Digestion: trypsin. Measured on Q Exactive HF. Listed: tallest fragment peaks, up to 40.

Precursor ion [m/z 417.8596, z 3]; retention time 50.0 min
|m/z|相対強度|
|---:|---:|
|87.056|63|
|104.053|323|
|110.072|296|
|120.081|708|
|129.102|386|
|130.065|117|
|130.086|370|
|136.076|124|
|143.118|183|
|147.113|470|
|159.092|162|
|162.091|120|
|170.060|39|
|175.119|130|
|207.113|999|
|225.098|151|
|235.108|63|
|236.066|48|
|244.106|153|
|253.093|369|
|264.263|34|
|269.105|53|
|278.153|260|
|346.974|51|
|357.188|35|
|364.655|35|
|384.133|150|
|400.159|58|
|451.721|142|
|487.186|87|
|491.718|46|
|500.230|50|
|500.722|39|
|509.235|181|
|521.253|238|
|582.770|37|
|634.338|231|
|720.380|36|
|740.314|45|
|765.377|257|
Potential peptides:
1) SFDHMLGWMK (confidence 0.99)
PTMs: none
Elemental formula: C57H82N14O14S2
Theoretical neutral mass: 1250.5576 Da
Explained intensity: 84%
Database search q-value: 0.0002
Observed mass: 1250.557 Da
Identified fragments: 147.113 is y1 | 278.153 is y2 | 521.253 is y4 | 634.338 is y5 | 765.377 is y6 | 451.721 is y7++ | 509.235 is y8++ | 582.770 is y9++ | 235.108 is b2 | 129.102 is y1-H2O | 130.086 is y1-NH3 | 500.230 is y8-H2O++ | 500.722 is y8-NH3++ | 207.113 is a2 | 225.098 is int(DH-CO) | 244.106 is int(GW) | 253.093 is int(DH) | 269.105 is int(HM) | 384.133 is int(DHM) | 400.159 is int(FDH) | 104.053 is imm. M | 110.072 is imm. H | 120.081 is imm. F | 159.092 is imm. W